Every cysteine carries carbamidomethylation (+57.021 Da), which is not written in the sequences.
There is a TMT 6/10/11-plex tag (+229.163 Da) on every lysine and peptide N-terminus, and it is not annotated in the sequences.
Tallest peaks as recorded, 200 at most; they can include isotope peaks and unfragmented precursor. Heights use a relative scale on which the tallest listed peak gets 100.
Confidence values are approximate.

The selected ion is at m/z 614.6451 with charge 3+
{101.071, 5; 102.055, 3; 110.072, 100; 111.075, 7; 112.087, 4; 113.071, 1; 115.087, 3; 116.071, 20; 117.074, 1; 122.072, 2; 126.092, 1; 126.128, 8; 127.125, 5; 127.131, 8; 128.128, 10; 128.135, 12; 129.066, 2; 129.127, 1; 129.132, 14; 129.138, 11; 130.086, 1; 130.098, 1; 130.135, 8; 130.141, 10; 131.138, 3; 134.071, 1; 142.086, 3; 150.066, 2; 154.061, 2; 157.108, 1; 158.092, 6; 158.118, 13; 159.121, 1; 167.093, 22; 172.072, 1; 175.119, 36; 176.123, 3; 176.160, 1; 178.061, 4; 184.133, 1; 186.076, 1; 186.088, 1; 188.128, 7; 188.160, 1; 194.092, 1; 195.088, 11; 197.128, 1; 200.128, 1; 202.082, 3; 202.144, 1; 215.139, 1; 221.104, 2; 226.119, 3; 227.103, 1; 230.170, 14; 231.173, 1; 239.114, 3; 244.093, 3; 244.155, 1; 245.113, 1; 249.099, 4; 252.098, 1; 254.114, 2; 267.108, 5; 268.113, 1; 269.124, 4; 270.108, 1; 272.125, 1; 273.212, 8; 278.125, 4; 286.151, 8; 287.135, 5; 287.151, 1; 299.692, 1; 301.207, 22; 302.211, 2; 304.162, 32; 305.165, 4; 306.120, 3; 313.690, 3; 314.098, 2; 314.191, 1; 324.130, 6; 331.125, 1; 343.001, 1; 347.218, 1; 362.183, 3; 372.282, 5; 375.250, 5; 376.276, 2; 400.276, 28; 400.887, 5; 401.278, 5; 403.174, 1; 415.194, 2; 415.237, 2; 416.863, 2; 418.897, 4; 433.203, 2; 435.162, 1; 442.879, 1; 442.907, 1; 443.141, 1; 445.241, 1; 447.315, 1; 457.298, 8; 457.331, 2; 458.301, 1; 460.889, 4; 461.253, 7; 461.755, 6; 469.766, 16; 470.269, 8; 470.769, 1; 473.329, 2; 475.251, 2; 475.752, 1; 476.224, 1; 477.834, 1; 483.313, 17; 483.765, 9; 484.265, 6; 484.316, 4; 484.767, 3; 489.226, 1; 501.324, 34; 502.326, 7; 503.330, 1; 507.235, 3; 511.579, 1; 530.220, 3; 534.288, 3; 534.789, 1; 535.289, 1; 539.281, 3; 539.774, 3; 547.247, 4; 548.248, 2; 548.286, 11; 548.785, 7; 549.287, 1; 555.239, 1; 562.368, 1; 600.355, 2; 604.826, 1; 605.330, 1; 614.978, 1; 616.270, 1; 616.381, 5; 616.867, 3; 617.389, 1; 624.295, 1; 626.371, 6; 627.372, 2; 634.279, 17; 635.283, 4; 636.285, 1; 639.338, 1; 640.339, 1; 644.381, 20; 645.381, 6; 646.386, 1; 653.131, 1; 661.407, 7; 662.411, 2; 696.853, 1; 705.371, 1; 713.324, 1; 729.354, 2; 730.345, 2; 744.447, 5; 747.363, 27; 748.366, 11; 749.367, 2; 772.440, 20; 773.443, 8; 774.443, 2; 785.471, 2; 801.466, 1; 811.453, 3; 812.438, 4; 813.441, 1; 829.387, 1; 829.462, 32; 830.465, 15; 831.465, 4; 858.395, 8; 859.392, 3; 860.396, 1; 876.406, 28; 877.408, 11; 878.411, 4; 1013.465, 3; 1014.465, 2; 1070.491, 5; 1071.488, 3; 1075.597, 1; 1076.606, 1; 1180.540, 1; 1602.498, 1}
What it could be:
1) AVTE[Methyl]QGHELSNEER - 90%
Mods: methylation on E4 | Chemical formula: C73[13C]4H125N22[15N]O29 | Monoisotopic mass: 1840.9118 Da | Backbone bonds with an ion: 13 of 13 | Measured neutral mass: 1840.913 Da | Order taken from the database: none
Annotated peaks:
y1: 175.12
y2: 304.16
y3: 433.20
y4: 547.25
y5: 634.28
y6: 747.36
y7: 876.41
y8: 1013.47
y8 2+: 507.24
y9: 1070.49
b1: 301.21
b2: 400.28
b3: 501.32
b4: 644.38
b5: 772.44
b6: 829.46
b7 2+: 483.77
b8 2+: 548.29
b9 2+: 604.83
b11 2+: 705.37
y1-H2O: 157.11
y1-NH3: 158.09
y2-H2O: 286.15
y2-NH3: 287.14
y3-H2O: 415.19
y4-NH3: 530.22
y5-H2O: 616.27
y6-H2O: 729.35
y7-H2O: 858.40
y10-H2O: 1180.54
b3-H2O: 483.31
b4-H2O: 626.37
b6-H2O: 811.45
b6-NH3: 812.44
b7-NH3 2+: 475.25
b8-H2O 2+: 539.28
b8-NH3 2+: 539.77
b10-H2O 2+: 639.34
b11-NH3 2+: 696.85
a1: 273.21
a2: 372.28
a3: 473.33
a5: 744.45
a6: 801.47
internal GH-CO: 167.09
internal QG: 186.09
internal GH: 195.09
internal SN: 202.08
internal TE[Methyl]-H2O: 227.10
internal HE-CO: 239.11
internal NE: 244.09
internal TE[Methyl]: 245.11
internal HE-H2O: 249.10
internal E[Methyl]Q-H2O: 254.11
internal HE: 267.11
internal E[Methyl]Q: 272.13
internal GHE-H2O: 306.12
internal GHE: 324.13
internal SNE: 331.13
immonium Q: 101.07
immonium E: 102.06
immonium H: 110.07
immonium R-NH3: 112.09
tag ion: 230.17
reporter: 126.13
reporter: 127.13
reporter: 127.13
reporter: 128.13
reporter: 128.14
reporter: 129.13
reporter: 129.13
reporter: 129.14
reporter: 130.14
reporter: 130.14
reporter: 131.14
immonium H 13C: 111.08
y1 13C: 176.12
tag ion 13C: 231.17
internal HE 13C: 268.11
y2-H2O 13C: 287.15
b1 13C: 302.21
y2 13C: 305.17
b2 13C: 401.28
b7-NH3 2+ 13C: 475.75
b7 2+ 13C: 484.27
b3-H2O 13C: 484.32
b7 2+ 13C2: 484.77
b3 13C: 502.33
b3 13C2: 503.33
y4 13C: 548.25
b8 2+ 13C: 548.79
b8 2+ 13C2: 549.29
b9 2+ 13C: 605.33
b4-H2O 13C: 627.37
y5 13C: 635.28
y5 13C2: 636.29
b4 13C: 645.38
b4 13C2: 646.39
y6 13C: 748.37
y6 13C2: 749.37
b5 13C: 773.44
b5 13C2: 774.44
b6-NH3 13C: 813.44
b6 13C: 830.47
b6 13C2: 831.47
y7-H2O 13C: 859.39
y7-H2O 13C2: 860.40
y7 13C: 877.41
y7 13C2: 878.41
y8 13C: 1014.47
y9 13C: 1071.49

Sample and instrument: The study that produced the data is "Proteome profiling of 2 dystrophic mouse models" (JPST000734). Sampled organism(s): Mus musculus. Conditions of this sample: strain: C57BL/6 background; material: tibialis anterior muscle; health: mixed: healthy and Duchenne muscular dystrophy models; multiplexed genotypes: wild type, mdx, mdx52 (3 mice each); fraction: IEF fraction 69. The digestion used trypsin. Data were collected with HCD fragmentation on Q Exactive.